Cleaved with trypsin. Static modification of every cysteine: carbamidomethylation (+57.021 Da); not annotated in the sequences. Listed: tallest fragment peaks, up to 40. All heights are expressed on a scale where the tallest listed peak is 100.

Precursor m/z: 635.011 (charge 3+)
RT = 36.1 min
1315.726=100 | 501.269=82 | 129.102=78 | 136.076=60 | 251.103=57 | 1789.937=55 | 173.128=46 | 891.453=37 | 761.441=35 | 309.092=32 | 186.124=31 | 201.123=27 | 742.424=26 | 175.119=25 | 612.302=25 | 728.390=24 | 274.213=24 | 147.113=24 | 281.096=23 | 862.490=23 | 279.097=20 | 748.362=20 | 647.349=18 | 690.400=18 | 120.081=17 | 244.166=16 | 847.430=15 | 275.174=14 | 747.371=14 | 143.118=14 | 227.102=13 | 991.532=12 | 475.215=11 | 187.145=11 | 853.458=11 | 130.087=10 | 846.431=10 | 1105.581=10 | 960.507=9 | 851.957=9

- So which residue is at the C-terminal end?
  Lysine, written K.

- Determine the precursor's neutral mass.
  Taking the proton mass 1.00728 off the m/z and then multiplying by 3 gives 1902.011 Da.

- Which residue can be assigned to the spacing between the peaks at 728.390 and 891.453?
  A residue mass of 163.063, that of tyrosine (Y), matches the observed gap of 163.063.

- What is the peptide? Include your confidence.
  1. ISN[Deamidated]SGKPLTIYVQPEQK [90%]

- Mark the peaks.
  {"147.113": "y1", "275.174": "y2", "501.269": "y4", "728.390": "y6", "891.453": "y7", "1105.581": "y9", "1315.726": "y11", "851.957": "y15 2+", "1789.937": "y16", "201.123": "b2", "129.102": "y1-H2O", "130.087": "y1-NH3", "612.302": "y5-NH3", "742.424": "y13-NH3 2+", "173.128": "a2", "186.124": "GK internal", "227.102": "PE internal", "136.076": "immonium Y"}

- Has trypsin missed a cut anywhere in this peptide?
  No, none.

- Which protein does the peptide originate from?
  Glutamyl aminopeptidase (ENPEP, Q07075), residues 300 to 316.

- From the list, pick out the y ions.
  y1, y2, y4, y6, y7, y9, y11, y15 and y16.